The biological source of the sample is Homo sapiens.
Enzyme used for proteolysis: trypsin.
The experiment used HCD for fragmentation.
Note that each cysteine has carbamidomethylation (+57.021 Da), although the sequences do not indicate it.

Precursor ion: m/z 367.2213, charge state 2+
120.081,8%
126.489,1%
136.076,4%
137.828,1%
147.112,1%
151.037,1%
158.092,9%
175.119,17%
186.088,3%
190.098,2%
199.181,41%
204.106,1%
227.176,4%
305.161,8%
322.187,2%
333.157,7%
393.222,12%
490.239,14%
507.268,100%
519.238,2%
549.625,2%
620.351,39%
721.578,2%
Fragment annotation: {"y_1 +R": 175.119, "y_2 +F": 322.187, "y_3 +A": 393.222, "y_4 +N": 507.268, "y_5 +I": 620.351, "b_2 +II": 227.176, "y_1-NH3": 158.092, "y_2-NH3": 305.161, "y_4-NH3": 490.239, "a_2": 199.181, "NA internal": 186.088, "NAF internal": 333.157, "imm(F)": 120.081}
Top hit: IINAFR (prob. 0.80); alternatively ILNAFR (prob. 0.20)
Measured neutral mass: 732.428 Da